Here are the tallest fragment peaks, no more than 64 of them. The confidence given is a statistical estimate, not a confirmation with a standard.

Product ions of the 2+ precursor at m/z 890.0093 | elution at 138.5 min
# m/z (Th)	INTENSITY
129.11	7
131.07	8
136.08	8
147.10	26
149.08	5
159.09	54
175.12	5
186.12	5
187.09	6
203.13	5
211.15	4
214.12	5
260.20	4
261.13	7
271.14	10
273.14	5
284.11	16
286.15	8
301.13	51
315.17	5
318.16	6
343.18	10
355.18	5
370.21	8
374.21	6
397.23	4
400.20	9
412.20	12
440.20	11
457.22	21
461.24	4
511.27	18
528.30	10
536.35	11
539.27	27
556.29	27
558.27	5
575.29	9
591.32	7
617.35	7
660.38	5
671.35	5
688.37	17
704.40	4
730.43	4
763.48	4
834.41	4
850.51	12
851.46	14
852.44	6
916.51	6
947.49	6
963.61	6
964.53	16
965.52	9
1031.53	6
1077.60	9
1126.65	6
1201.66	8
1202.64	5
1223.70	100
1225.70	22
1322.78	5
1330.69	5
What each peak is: 260.20 = y(2)+, 536.35 = y(4)+, 763.48 = y(6)+, 850.51 = y(7)+, 963.61 = y(8)+, 1126.65 = y(9)+, 1223.70 = y(10)+, 1322.78 = y(11)+, 343.18 = b(3)+, 457.22 = b(4)+, 556.29 = b(5)+, 440.20 = b(4)-NH3+, 539.27 = b(5)-NH3+, 129.11 = a(2)+, 528.30 = a(5)+, 261.13 = internal PY, 273.14 = internal WN-CO, 301.13 = internal WN, 374.21 = internal PYI, 400.20 = internal VWN, 461.24 = internal PYIS, 575.29 = internal PYISN, 688.37 = internal PYISNI, 136.08 = imm Y, 159.09 = imm W
Ranking:
#1 GVWNVPYISNIYLIK (confidence 99%)
Mods: none
Theoretical neutral mass: 1777.9767 Da
Explained intensity: 58%
Backbone bonds with an ion: 9 of 14
Protein: Procollagen-lysine,2-oxoglutarate 5-dioxygenase 1 (PLOD1, Q02809)
Protein positions: 444-458
Taxon: Homo sapiens
Precursor neutral mass: 1778.004 Da
Specificity: one end was not made by the enzyme

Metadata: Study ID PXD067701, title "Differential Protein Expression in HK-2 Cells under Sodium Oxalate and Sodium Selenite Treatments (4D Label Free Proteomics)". Sample origin: Homo sapiens. Experimental condition: strain: HK-2; material: cells. Proteolysis: trypsin. Precursors were fragmented using HCD; instrument: Q Exactive.